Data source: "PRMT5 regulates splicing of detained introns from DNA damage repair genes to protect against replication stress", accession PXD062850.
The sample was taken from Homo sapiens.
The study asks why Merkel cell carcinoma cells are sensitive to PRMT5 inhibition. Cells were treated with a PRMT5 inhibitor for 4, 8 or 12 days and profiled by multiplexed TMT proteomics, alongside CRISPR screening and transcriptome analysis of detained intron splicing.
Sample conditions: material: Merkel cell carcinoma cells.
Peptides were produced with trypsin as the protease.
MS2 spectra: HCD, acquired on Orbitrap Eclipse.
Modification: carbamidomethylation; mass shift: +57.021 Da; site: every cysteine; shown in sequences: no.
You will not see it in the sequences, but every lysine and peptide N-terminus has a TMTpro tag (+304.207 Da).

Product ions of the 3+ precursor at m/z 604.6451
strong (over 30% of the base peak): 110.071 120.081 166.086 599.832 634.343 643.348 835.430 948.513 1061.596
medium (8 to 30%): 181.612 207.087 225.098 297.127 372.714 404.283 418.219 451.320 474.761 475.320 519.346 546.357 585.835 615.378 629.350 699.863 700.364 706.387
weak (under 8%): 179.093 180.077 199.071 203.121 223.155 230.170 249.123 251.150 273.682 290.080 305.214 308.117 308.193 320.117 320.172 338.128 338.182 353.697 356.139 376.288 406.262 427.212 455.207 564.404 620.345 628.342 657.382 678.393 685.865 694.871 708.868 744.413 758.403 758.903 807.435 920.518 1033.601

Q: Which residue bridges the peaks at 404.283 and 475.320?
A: The residue mass of alanine (A) is 71.037, which matches the gap of 71.037.

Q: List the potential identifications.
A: VAACELLHSMVMF (very high, 99%)

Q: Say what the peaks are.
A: 110.071: immonium H, 120.081: immonium F, 166.086: y1, 207.087: int(HS-18), 223.155: int(LH-28), 225.098: int(HS), 251.150: int(LH), 290.080: int(CE), 297.127: y2, 305.214: intact tag, 320.172: int(LHS-18), 338.128: int(HSM-18), 338.182: int(LHS), 356.139: int(HSM), 376.288: a1, 404.283: b1, 455.207: int(HSMV), 475.320: b2, 546.357: b3, 599.832: b8(2+), 634.343: b9-18(2+), 643.348: b9(2+), 678.393: a4, 699.863: b10-18(2+), 700.364: b10-18(2+)+i, 706.387: b4, 708.868: b10(2+), 758.403: b11(2+), 758.903: b11(2+)+i, 807.435: a5, 835.430: b5, 920.518: a6, 948.513: b6, 1033.601: a7, 1061.596: b7